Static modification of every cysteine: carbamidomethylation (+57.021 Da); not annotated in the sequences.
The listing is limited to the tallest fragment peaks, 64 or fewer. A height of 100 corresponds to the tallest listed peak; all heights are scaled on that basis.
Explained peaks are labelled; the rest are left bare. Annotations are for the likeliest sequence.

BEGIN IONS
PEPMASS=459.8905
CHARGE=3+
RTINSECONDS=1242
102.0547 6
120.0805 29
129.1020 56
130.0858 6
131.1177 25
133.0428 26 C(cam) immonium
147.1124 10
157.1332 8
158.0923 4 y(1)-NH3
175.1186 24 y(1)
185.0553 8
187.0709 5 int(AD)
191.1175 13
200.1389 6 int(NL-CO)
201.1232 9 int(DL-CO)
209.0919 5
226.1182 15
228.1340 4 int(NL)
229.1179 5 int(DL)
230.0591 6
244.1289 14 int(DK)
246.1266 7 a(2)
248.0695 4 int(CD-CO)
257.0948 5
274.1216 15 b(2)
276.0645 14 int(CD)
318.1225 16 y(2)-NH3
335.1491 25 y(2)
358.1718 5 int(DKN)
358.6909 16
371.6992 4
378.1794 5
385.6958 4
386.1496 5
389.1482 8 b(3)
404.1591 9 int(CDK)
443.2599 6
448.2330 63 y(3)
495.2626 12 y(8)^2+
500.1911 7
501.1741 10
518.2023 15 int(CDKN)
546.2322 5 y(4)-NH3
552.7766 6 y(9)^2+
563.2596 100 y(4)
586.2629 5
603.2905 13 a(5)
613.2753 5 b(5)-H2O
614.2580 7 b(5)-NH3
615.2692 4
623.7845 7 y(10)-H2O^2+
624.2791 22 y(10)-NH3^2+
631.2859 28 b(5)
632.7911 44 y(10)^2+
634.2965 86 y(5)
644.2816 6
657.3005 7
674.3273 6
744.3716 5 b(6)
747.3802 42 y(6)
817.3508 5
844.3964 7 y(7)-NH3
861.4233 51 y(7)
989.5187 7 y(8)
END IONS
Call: ICDKNLADLCR - 0.99
PTMs: only the fixed ones | Elemental formula: C55H96N18O19S2 | Calculated mass: 1376.6541 Da | Share of listed intensity explained: 72% | Cleavages seen: 10 of 10 | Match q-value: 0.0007 | Source protein: Leucine-rich HEV glycoprotein (Lrg1, Q91XL1) | Protein positions: 295-305 | Taxon: Mus musculus

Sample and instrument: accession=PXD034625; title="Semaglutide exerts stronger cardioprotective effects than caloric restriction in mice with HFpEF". The analysed material came from Mus musculus. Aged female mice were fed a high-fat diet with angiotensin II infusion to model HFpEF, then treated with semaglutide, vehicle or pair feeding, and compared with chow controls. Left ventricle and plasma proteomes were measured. Sample conditions: material: blood plasma. Enzymatic digestion was performed using trypsin. Fragmentation technique: HCD.